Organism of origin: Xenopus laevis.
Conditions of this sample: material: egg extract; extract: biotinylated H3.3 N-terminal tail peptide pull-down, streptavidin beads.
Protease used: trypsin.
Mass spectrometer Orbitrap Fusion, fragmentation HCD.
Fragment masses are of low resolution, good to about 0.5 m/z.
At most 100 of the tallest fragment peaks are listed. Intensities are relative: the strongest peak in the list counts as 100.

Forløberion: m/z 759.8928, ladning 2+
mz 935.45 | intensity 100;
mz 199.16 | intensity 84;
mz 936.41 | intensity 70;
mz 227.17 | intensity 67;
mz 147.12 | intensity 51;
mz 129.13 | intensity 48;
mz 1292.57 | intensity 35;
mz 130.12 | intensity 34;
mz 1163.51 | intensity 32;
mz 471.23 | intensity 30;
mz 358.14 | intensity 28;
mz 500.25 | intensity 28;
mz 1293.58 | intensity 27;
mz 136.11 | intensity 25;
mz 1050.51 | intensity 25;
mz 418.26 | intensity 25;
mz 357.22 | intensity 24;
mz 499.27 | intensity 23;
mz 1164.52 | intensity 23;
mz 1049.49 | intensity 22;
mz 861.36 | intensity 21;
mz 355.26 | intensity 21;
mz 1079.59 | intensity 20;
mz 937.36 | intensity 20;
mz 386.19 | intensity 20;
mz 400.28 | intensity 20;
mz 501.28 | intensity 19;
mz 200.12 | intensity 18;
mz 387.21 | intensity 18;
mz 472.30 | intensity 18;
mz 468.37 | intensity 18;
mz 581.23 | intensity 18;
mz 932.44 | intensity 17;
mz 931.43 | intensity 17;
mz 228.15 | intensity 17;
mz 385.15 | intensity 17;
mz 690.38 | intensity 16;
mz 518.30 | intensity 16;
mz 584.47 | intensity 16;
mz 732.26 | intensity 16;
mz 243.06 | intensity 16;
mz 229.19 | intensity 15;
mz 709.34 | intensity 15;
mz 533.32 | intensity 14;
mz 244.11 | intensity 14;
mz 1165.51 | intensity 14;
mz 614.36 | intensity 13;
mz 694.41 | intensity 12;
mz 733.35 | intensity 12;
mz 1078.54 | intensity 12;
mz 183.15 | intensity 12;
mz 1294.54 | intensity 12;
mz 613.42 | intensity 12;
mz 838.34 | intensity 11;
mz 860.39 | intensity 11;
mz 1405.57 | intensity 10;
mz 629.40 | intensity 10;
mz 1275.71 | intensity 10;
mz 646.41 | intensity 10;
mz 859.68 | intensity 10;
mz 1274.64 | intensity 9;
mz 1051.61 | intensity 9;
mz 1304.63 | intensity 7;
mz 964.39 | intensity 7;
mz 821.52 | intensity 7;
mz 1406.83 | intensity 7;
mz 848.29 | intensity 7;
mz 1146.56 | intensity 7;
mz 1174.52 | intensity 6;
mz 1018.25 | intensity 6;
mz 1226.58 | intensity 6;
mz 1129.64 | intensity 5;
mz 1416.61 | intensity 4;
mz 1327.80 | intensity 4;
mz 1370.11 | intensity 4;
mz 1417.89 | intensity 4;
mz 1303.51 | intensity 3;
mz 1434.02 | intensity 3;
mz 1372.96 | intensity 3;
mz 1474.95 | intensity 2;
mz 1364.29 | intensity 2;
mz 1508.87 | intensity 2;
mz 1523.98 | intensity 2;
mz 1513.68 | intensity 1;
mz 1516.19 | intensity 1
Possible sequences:
1) ILENNPEQYTAVK: near certain, 99%
PTMs: none
Error: -1.0 ppm
Share of listed intensity explained: 49%
Backbone bonds with an ion: 10 of 12
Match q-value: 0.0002
Observed mass: 1517.771 Da
Order taken from the database: T10-V12
Matched peaks: 147.12: y1, 418.26: y4, 581.23: y5, 709.34: y6, 355.26: y6++, 838.34: y7, 935.45: y8, 468.37: y8++, 1049.49: y9, 1163.51: y10, 1292.57: y11, 1405.57: y12, 227.17: b2, 129.13: y1-H2O, 400.28: y4-H2O, 821.52: y7-NH3, 1146.56: y10-NH3, 199.16: a2, 1174.52: a10, 136.11: Y immonium, 936.41: y8 iso1, 1164.52: y10 iso1, 1293.58: y11 iso1